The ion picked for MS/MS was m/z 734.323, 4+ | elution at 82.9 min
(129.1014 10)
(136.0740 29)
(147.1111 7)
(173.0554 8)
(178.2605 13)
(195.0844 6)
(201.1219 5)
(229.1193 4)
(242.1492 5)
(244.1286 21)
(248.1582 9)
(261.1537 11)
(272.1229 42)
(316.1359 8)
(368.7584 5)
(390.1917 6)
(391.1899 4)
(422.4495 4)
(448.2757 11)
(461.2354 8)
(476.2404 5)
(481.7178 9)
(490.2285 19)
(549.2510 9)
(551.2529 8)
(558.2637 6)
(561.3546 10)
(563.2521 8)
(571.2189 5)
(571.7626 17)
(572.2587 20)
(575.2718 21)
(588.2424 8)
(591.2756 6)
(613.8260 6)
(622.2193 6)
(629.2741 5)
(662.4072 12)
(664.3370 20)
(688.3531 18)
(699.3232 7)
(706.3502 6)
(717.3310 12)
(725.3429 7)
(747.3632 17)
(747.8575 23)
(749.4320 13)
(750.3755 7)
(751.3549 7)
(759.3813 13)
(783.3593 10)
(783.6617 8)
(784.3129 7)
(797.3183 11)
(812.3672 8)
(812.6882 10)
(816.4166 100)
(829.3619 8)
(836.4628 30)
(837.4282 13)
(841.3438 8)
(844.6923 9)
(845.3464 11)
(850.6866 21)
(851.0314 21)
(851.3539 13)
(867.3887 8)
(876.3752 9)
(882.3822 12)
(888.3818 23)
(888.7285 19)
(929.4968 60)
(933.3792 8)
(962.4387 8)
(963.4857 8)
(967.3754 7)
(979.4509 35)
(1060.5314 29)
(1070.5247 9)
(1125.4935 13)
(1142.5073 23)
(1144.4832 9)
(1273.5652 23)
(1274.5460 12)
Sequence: DGVLDSVTDQDSKDSTYSM[Oxidation]SSTLSLTK and a calcium ion in place of two protons (+37.947 Da), position not fixed by the fragments
How sure: toss-up
Measured neutral mass: 2933.263 Da
Peaks accounted for: 147.1111 is y1, 248.1582 is y2, 448.2757 is y4, 561.3546 is y5, 662.4072 is y6, 749.4320 is y7, 836.4628 is y8, 1070.5247 is y10, 850.6866 is y23(3+), 888.3818 is y24(3+), 173.0554 is b2, 272.1229 is b3, 129.1014 is y1-H2O, 967.3754 is b18-H2O(2+), 244.1286 is a3, 136.0740 is immonium Y

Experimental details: The sample: organism: Saccharomyces cerevisiae. enzyme=trypsin. Fragmentation was done with HCD.